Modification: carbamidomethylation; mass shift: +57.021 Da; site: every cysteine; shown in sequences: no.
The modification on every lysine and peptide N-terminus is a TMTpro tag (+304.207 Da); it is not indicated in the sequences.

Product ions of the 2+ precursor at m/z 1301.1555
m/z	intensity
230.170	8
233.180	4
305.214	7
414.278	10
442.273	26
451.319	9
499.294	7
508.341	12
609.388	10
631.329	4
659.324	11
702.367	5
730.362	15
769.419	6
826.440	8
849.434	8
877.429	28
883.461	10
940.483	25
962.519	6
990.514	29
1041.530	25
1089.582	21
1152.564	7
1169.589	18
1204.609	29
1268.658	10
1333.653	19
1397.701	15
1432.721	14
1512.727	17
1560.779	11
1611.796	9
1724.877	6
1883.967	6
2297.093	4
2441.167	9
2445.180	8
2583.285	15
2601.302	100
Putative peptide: HGCAFLVDEVQTGGGCTGK
Confidence: almost certain, 99%
PTMs: only the fixed ones | Monoisotopic mass: 2600.2972 Da | Error: -0.3 ppm | Share of listed intensity explained: 91% | Species: Rattus norvegicus | Residues whose order the peaks leave open: none
Labelled peaks:
ion	m/z
tag ion	305.214
a1+	414.278
b1+	442.273
y1+	451.319
b2+	499.294
y2+	508.341
y3+	609.388
a3+	631.329
b3+	659.324
a4+	702.367
b4+	730.362
y4+	769.419
y5+	826.440
a5+	849.434
b5+	877.429
y6+	883.461
y7+	940.483
a6+	962.519
b6+	990.514
y8+	1041.530
b7+	1089.582
y9-NH3+	1152.564
y9+	1169.589
b8+	1204.609
y10+	1268.658
b9+	1333.653
y11+	1397.701
b10+	1432.721
y12+	1512.727
b11+	1560.779
y13+	1611.796
y14+	1724.877
p+	2601.302

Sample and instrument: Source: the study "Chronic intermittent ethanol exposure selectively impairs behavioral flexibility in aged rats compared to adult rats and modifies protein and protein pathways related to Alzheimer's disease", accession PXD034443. The origin of the sample is Rattus norvegicus. Experimental condition: material: hippocampus; time: young adult (8 weeks old at start); tmt mix: ethanol gavage and water gavage rats; fraction: 24. The digest was prepared with trypsin. What were the spectra measured on? Q Exactive HF.